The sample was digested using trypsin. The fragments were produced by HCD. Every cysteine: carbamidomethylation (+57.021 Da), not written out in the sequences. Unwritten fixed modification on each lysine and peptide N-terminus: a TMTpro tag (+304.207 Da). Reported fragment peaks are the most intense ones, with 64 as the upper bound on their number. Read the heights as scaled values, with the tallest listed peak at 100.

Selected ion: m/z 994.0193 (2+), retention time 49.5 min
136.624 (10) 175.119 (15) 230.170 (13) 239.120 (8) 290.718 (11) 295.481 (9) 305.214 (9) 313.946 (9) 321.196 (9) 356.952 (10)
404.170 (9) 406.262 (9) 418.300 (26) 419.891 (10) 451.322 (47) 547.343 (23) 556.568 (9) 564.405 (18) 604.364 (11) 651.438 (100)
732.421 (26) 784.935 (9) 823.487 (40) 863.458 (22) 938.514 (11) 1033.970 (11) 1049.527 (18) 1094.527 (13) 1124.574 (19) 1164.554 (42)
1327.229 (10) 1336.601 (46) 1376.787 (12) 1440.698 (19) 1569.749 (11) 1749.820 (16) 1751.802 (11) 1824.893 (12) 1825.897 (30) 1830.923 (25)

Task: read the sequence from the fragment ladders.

Precursor record: m/z 994.0193 | charge 2+ | neutral mass 1986.024 Da.

y series, C-terminal residue first, counted from water plus a proton (19.018):
y1 451.322: +432.304 = K(+304.21)
y2 564.405: +113.083 = L/I
y3 651.438: +87.033 = S
y5 823.487: +172.049 = possibly D + G
y6 938.514: +115.027 = D
y ion 1124.574: +186.060 = possibly W, or A + D, or E + G
y ion 1440.698: +316.124 = possibly C(+57.02) + R
y ion 1569.749: +129.051 = E
Step from the final y ion to the whole peptide (MH+): 417.28 = L/I with the terminal +304.21

Here is the b series, read from the N-terminus and starting from a proton (1.007):
b1 418.300: +417.293 = L/I with the terminal +304.21
b2 547.343: +129.043 = E
b3 604.364: +57.021 = G
b4 732.421: +128.057 = Q
b5 863.458: +131.037 = M
b ion 1049.527: +186.069 = possibly W, or A + D, or E + G
b ion 1164.554: +115.027 = D
b ion 1336.601: +172.047 = possibly D + G
Delta (MH+ - H2O - last b): 632.42 = an open gap

Reading, N- to C-terminus: LEGQM[186.069 Da]D[172.047 Da]SLK (unresolved stretches are given as masses). L is written for L/I.

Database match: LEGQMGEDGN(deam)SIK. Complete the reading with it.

186.069: GE, 186.064 by calculation
172.047: GN(deam), 172.048 by calculation
Its calculated mass is 1986.023 Da, and the precursor gives 1986.024.

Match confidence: 99%
Ion assignments: 305.214: whole tag; 418.300: b1; 451.322: y1; 547.343: b2; 564.405: y2; 604.364: b3; 651.438: y3; 732.421: b4; 823.487: y5; 863.458: b5; 938.514: y6; 1049.527: b7; 1124.574: y8; 1164.554: b8; 1336.601: b10; 1440.698: y11; 1569.749: y12